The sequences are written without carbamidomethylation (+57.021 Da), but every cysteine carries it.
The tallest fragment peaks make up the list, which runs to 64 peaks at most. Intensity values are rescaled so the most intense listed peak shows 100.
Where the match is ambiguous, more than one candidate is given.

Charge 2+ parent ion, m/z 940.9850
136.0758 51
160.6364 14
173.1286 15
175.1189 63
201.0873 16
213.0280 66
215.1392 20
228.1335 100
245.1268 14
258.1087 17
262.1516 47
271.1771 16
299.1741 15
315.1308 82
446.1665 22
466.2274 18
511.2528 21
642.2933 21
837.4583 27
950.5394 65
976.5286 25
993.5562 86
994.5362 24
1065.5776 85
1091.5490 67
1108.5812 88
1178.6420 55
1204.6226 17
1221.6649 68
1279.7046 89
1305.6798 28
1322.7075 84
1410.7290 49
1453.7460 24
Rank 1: IGGAEMTIDGVQYK(carb)LSR [0.85]
Mods: carbamylation on K14
Chemical formula: C80H133N23O27S
Intensity explained: 65%
Bonds covered: 10 of 16
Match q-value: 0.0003
Species: Dreissena polymorpha
Order taken from the database: I1-G3, G10-V11, Q12-L15
Explained peaks:
136.0758 51 immonium Y
160.6364 14 none
173.1286 15 none
175.1189 63 y1
201.0873 16 internal AE
213.0280 66 none
215.1392 20 internal TI
228.1335 100 b3
245.1268 14 y2-NH3
258.1087 17 internal GAE
262.1516 47 y2
271.1771 16 a4
299.1741 15 b4
315.1308 82 internal GGAE
446.1665 22 none
466.2274 18 none
511.2528 21 none
642.2933 21 b7-H2O
837.4583 27 y6
950.5394 65 none
976.5286 25 y8-NH3
993.5562 86 y8
994.5362 24 none
1065.5776 85 none
1091.5490 67 y9-NH3
1108.5812 88 y9
1178.6420 55 none
1204.6226 17 y10-NH3
1221.6649 68 y10
1279.7046 89 none
1305.6798 28 y11-NH3
1322.7075 84 y11
1410.7290 49 none
1453.7460 24 y12

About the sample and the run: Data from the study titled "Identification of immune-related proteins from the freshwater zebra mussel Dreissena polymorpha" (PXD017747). The sample comes from Dreissena polymorpha. The proteins were cleaved with trypsin. The instrument used was Q Exactive HF.